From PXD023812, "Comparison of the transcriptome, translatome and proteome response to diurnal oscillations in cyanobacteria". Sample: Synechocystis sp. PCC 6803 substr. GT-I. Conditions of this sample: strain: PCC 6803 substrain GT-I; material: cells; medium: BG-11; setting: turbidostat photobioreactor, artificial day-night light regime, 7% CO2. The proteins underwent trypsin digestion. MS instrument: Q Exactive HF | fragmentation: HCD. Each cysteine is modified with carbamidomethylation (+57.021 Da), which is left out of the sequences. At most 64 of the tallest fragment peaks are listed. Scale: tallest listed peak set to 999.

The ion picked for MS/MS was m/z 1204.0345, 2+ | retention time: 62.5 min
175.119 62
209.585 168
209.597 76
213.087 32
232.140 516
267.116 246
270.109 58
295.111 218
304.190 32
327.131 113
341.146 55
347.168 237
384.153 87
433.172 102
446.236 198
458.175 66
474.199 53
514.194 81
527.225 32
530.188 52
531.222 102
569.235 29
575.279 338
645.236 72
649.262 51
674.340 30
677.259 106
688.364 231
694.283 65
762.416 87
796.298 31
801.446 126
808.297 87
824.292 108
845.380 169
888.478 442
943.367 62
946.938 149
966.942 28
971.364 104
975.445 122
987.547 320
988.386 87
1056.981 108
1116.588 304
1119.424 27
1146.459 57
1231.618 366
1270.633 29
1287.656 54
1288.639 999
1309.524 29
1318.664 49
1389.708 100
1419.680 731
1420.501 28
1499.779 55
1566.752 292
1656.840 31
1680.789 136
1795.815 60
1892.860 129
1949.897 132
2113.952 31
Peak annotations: y1 (175.119), y2 (232.140), y3 (347.168), y4 (446.236), y5 (575.279), y6 (688.364), y7 (801.446), y8 (888.478), y9 (987.547), y10 (1116.588), y11 (1231.618), y12 (1288.639), y13 (1419.680), y14 (1566.752), y15 (1680.789), y16 (1795.815), y17 (1892.860), y17 2+ (946.938), y18 (1949.897), y18 2+ (975.445), y19 2+ (1056.981), b2 (295.111), b3 (458.175), b8 (988.386), b9 (1119.424), y12-H2O (1270.633), y18-NH3 2+ (966.942), b7-NH3 (824.292), b8-NH3 (971.364), a2 (267.116), int PD (213.087), int GPD (270.109), int YY (327.131), int YYG (384.153), int YGPD (433.172), int PDNF (474.199)
What it could be:
1) MYYGPDNFMGN(deam)EVSLLEVDGR (confidence 99%)
Molecular formula: C105H155N25O36S2; Monoisotopic mass: 2406.0508 Da; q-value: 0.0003; Protein's organism: Synechocystis sp.; Precursor neutral mass: 2406.054 Da